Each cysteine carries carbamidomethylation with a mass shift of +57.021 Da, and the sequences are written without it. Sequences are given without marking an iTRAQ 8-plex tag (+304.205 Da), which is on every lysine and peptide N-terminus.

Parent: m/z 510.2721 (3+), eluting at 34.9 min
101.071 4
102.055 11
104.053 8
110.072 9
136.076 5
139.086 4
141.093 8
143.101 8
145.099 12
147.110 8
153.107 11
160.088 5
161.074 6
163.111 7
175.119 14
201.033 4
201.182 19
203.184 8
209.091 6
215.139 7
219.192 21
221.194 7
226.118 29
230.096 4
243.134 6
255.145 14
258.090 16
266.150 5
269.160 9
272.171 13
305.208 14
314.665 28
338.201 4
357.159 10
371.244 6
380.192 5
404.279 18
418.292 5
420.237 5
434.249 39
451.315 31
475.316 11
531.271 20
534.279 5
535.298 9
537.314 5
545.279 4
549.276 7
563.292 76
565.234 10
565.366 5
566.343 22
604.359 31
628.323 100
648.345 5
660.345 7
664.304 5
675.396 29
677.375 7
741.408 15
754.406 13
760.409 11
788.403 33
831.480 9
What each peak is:
175.12	y1 +R
272.17	y2 +P
371.24	y3 +V
531.27	y4 +C
628.32	y5 +P
314.67	y5^2+
741.41	y6 +L
434.25	b1 +E
563.29	b2 +E
660.35	b3 +P
788.40	b4 +Q
255.15	y2-17
545.28	b2-18
535.30	a2
760.41	a4
226.12	int. PQ
230.10	int. PC-28
258.09	int. PC
357.16	int. PCV
101.07	immonium Q
102.06	immonium E
Best match: EEPQLPCVPR
Chance of being right: 99%
Modifications: only the fixed ones | Formula: C59[13C]7H109N18[15N]O20S | Monoisotopic mass: 1527.8022 Da | Intensity explained: 52% | Backbone bonds with an ion: 9 of 9 | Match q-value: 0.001 | Cleavage: one end was not made by the enzyme

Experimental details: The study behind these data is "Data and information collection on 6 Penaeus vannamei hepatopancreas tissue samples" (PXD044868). Biological source: Penaeus vannamei. Digested with trypsin. Tandem mass spectra were obtained on Q Exactive HF.